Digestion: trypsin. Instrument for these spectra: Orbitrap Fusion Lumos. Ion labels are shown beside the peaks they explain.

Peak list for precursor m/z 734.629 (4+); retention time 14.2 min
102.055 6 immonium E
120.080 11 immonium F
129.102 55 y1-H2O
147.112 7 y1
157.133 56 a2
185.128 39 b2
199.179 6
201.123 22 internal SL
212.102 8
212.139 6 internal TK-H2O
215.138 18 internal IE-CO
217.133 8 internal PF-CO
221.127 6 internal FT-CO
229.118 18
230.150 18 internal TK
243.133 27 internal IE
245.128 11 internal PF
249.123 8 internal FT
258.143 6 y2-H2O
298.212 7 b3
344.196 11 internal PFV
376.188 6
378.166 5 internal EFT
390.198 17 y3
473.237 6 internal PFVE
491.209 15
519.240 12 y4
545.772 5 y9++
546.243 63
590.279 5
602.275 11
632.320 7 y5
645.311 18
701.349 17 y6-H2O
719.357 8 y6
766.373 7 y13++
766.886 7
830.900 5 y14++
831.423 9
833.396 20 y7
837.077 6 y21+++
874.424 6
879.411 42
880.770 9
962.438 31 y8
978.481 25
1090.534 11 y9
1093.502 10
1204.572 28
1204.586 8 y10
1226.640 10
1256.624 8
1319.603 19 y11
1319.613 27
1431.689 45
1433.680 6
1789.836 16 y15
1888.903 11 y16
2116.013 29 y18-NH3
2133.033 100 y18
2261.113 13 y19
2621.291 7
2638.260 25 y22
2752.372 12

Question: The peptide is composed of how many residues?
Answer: The peptide is 25 residues long.

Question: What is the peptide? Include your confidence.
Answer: ALIEFTKPFVEEVIDNKENSLENEK 99%
Probably mixed in: DLFDVYAVPC[Carbamidomethyl]NR, charge 2, m/z 734.85; its peaks: b2 229.118, b3 376.188, b4 491.209, y4 546.243, b5 590.279, y5 645.311, y7 879.411, y8 978.481, y9 1093.502